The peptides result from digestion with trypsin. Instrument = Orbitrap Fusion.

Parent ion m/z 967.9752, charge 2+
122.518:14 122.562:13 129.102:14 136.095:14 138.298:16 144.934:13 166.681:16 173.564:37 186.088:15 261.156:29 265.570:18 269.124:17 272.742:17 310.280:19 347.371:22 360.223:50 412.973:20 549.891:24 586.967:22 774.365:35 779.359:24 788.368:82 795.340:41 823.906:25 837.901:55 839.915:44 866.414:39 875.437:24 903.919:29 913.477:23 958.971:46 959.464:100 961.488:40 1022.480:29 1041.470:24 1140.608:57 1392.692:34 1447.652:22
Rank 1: ANANTAHDARPEAQQVGGK (0.99)
PTMs: none
Elemental formula: C78H127N29O29
Theoretical neutral mass: 1933.9354 Da
Precursor error: +0.2 ppm
Matched intensity: 63%
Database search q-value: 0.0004
Neutral mass: 1933.936 Da
Peak assignments: {"261.156": "y3", "360.223": "y4", "913.477": "y9", "1140.608": "y11", "1392.692": "y13", "839.915": "y16^2+", "875.437": "y17^2+", "186.088": "b2", "795.340": "b8", "1022.480": "b10", "1447.652": "b14", "788.368": "b15^2+", "837.901": "b16^2+", "866.414": "b17^2+", "129.102": "y1-H2O", "779.359": "b15-H2O^2+", "958.971": "precursor-H2O^2+", "959.464": "precursor-NH3^2+"}